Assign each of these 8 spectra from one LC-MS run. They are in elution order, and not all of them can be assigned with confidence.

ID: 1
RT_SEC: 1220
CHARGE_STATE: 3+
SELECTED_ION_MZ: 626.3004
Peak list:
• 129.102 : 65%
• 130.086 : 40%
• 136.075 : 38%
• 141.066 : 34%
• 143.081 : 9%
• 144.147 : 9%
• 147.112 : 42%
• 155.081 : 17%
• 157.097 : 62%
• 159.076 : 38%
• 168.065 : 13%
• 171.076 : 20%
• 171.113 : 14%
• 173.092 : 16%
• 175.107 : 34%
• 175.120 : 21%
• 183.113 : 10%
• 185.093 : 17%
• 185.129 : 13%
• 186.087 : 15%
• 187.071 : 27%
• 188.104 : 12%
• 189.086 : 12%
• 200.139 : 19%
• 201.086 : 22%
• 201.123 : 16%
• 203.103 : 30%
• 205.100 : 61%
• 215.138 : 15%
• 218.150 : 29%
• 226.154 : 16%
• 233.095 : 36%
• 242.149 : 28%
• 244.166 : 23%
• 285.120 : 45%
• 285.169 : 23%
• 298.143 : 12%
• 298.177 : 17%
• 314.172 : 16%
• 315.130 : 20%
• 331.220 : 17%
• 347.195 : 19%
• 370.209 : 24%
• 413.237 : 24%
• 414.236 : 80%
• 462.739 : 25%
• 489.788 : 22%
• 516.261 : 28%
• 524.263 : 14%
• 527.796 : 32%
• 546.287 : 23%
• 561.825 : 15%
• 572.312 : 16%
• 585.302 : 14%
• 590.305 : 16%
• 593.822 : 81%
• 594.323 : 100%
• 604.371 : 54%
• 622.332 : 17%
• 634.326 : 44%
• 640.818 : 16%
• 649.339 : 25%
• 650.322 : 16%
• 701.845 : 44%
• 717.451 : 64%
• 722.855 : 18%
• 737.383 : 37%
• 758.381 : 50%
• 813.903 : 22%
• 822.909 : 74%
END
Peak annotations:
  822.909 y15²⁺
  129.102 y1-H2O
  205.100 a2
  758.381 y14²⁺
  701.845 y13²⁺
  147.112 y1
  130.086 y1-NH3
  233.095 b2
  218.150 y2
  546.287 y5
  813.903 y15-H2O²⁺
  315.130 int DAQ
  347.195 y3
  200.139 y2-H2O
  201.123 y2-NH3
Rank 1: TMELC[Carbamidomethyl]ATGRPVDAQEAK [strong]
PTMs: carbamidomethylation on C5 | Bond coverage: 7 of 16 | Source protein: Enoyl-CoA hydratase/isomerase family protein (ANACAC_03474, B0MIL9) | Residues: 161-177 | Observed mass: 1875.879 Da | Order taken from the database: T1-M2, C5-D12, A13-Q14

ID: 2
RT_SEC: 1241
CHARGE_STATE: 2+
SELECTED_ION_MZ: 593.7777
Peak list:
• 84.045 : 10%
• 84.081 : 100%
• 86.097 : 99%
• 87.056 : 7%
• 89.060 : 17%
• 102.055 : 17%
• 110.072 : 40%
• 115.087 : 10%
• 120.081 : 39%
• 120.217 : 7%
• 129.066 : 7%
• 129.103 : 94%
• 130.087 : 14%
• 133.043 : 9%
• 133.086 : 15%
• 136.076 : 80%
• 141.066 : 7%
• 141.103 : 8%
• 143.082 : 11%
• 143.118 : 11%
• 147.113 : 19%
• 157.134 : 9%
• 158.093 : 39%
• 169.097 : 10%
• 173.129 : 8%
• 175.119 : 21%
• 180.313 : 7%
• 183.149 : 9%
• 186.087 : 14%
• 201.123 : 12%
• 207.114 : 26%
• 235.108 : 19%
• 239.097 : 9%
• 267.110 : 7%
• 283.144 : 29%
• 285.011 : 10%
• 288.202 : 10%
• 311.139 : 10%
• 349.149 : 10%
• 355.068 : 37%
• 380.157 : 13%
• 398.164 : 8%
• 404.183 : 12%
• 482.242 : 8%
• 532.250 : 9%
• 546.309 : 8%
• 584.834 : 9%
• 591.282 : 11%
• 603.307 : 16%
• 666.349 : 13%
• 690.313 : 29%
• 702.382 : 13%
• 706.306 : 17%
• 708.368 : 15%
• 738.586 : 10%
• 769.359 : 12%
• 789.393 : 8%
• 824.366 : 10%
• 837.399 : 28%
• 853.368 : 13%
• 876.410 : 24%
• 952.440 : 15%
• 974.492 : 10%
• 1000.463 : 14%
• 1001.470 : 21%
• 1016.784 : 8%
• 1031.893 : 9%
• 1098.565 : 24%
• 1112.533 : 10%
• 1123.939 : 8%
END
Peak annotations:
  136.076 imm. Y
  120.081 imm. F
  158.093 y1-NH3
  207.114 a2
  175.119 y1
  235.108 b2
  706.306 y7
  952.440 y9
  853.368 y8
  591.282 y6
  87.056 imm. N
Rank 1: AYVFDASGNSR [moderate]
Observed mass: 1185.541 Da

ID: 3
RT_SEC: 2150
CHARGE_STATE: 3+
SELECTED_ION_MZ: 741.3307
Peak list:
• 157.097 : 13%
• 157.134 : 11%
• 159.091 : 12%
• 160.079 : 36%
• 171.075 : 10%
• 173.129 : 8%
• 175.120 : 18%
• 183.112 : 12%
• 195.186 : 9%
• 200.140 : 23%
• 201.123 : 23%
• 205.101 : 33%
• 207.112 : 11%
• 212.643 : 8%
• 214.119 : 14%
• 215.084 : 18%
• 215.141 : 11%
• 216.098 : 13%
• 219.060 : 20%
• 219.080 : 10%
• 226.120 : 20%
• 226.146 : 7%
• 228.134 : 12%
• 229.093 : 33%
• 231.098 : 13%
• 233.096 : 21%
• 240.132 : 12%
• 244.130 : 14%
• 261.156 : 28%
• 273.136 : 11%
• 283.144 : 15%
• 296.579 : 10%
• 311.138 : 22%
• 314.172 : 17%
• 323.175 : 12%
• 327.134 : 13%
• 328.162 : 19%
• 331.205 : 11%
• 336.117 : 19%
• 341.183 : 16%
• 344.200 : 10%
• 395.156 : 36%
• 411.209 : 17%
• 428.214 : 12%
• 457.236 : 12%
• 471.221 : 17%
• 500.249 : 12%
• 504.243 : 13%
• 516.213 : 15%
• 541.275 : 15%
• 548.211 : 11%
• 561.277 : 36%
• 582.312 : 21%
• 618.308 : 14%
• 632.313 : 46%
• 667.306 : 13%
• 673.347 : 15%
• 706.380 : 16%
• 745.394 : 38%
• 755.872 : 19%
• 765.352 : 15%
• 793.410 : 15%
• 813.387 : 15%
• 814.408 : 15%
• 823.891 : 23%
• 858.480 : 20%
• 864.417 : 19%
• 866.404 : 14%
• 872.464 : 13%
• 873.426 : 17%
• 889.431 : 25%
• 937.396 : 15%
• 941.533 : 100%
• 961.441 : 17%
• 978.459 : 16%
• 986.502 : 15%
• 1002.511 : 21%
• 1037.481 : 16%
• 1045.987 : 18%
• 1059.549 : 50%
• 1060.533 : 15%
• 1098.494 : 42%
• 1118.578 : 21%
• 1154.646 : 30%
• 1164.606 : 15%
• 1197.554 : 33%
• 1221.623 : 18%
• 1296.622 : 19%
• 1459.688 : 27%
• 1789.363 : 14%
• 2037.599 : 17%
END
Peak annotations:
  1098.494 y9
  1197.554 y10
  205.101 a2
  261.156 y2
  1459.688 y12
  233.096 b2
  1296.622 y11
  1045.987 y17²⁺
  215.084 b2-H2O
  961.441 y8
  1037.481 y17-NH3²⁺
  244.130 y2-NH3
  159.091 imm. W
Rank 1: MTETNWYVVHTYSGYENK [strong]
PTMs: none | Bond coverage: 8 of 17 | Source protein: Transcription termination/antitermination protein NusG (nusG, B0MHA9) | Residues: 1-18 | Observed mass: 2220.970 Da | Order taken from the database: E3-W6, T11-E16, N17-K18

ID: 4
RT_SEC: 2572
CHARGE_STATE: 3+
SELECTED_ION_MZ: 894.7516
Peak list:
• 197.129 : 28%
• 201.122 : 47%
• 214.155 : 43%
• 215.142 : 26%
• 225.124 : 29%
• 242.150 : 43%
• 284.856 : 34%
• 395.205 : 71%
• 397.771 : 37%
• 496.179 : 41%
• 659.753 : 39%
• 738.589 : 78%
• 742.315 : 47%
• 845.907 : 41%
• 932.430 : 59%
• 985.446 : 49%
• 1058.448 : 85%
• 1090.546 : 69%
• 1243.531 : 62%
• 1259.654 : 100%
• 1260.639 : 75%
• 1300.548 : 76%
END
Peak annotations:
  1058.448 y9
  1300.548 y12
  395.205 b4
  1243.531 y11
  742.315 y6
Rank 1: SGHIINMSSVSGVIGNAGQMNYC[Carbamidomethyl]ASK [weak]
Observed mass: 2681.233 Da

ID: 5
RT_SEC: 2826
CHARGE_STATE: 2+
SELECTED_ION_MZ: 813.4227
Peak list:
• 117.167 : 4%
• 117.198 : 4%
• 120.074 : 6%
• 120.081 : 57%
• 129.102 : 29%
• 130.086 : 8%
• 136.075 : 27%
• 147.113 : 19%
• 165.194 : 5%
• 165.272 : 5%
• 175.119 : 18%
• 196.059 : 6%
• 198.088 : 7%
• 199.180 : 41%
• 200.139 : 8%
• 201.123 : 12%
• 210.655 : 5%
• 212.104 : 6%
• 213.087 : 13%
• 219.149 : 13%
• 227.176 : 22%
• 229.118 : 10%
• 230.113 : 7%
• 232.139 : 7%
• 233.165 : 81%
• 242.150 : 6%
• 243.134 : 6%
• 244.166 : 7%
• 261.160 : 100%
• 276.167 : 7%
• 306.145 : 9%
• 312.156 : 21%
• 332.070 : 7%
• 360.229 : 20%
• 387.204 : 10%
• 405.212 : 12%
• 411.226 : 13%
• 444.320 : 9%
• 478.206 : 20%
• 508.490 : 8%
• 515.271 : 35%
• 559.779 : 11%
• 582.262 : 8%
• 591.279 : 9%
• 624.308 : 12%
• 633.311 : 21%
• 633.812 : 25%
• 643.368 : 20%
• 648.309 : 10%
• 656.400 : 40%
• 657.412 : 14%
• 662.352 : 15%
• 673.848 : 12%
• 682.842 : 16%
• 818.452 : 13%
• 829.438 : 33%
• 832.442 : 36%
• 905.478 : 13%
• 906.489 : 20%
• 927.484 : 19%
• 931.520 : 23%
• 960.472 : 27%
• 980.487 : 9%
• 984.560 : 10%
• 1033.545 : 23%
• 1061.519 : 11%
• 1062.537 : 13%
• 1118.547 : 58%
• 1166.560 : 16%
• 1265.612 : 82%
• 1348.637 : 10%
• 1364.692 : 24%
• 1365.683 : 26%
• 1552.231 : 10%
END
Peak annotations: none made
Rank 1: unidentified
Observed mass: 1624.831 Da

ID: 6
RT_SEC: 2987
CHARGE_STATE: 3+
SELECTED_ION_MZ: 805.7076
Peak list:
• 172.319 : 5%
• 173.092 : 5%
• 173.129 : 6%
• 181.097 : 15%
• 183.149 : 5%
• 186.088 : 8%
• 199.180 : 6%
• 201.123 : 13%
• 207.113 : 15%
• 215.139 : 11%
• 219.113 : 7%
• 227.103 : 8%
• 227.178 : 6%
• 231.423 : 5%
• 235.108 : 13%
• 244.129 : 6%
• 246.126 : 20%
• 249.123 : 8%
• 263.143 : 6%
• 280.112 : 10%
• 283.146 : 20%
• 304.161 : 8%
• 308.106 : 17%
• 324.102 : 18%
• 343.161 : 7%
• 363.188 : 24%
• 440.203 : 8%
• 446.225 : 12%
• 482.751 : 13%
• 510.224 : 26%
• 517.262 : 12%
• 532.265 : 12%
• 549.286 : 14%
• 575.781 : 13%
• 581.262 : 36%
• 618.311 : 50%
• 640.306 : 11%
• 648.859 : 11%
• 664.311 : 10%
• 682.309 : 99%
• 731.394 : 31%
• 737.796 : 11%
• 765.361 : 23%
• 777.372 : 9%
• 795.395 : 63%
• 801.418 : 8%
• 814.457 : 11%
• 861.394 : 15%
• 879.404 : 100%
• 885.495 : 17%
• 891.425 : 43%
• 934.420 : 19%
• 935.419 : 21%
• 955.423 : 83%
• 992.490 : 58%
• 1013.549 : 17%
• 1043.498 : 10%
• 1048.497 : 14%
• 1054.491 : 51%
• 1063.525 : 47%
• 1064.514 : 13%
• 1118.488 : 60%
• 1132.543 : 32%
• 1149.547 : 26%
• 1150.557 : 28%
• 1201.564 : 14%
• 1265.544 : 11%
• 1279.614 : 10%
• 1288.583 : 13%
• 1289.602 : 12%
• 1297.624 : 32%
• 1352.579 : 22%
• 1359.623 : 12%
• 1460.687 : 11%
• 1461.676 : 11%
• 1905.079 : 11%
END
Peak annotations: none made
Rank 1: no reliable match
Observed mass: 2414.101 Da

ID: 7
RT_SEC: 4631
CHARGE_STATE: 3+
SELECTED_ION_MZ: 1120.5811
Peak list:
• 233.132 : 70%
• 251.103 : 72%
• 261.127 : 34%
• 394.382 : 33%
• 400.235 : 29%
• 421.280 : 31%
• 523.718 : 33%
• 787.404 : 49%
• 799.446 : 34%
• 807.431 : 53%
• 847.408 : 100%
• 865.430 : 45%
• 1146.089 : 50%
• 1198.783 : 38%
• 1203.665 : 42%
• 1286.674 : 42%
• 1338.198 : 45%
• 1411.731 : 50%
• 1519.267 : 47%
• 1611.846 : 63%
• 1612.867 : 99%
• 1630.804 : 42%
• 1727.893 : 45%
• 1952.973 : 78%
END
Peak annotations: none made
Rank 1: no peptide assigned
Observed mass: 3358.721 Da

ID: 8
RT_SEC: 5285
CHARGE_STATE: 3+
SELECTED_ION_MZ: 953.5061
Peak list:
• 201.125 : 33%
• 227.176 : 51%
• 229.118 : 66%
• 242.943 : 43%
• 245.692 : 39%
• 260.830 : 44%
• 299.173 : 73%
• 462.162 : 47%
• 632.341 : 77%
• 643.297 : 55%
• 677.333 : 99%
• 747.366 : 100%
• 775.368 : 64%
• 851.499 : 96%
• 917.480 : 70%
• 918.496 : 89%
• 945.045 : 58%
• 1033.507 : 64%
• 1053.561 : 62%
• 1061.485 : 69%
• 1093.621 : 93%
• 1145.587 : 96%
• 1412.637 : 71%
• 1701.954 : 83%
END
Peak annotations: none made
Rank 1: no reliable match
Observed mass: 2857.496 Da

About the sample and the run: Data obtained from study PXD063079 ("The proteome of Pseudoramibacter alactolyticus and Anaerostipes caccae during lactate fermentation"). The study's record names Anaerostipes caccae and Pseudoramibacter alactolyticus. Proteomics of the chain-elongating bacteria Pseudoramibacter alactolyticus and Anaerostipes caccae grown on lactate with added acetate. For P. alactolyticus, the effect of leaving out acetate on the soluble proteome was also tested by comparing cultures grown on lactate with and without acetate. Sample details: material: cells; time: mid-exponential phase. Proteolysis was carried out with trypsin. How were the spectra acquired? On Q Exactive, using HCD.